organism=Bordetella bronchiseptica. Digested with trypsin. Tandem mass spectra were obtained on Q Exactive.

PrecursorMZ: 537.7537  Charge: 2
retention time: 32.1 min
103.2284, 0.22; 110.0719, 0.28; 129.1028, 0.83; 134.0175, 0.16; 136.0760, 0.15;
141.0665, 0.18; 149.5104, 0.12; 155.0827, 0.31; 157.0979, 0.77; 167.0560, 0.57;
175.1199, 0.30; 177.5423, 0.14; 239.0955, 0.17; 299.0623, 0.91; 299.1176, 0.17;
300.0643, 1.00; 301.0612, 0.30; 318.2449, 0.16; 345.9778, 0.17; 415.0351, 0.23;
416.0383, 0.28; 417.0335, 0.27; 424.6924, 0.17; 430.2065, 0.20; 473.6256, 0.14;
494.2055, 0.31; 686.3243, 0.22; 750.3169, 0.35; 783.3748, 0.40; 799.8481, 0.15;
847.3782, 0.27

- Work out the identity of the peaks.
  m/z 175.1199: y1+ +R
m/z 494.2055: y4+ +GM(+15.99)D
m/z 750.3169: y7+ +GAQ
m/z 847.3782: y8+ +P
m/z 157.0979: b2+ +GV
m/z 430.2065: y4-CH4SO+
m/z 686.3243: y7-CH4SO+
m/z 783.3748: y8-CH4SO+
m/z 129.1028: a2+

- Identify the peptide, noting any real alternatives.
  GVAPGAQGM(+15.99)DR
Estimated confidence: high, 99%
Lower-ranked matches: none found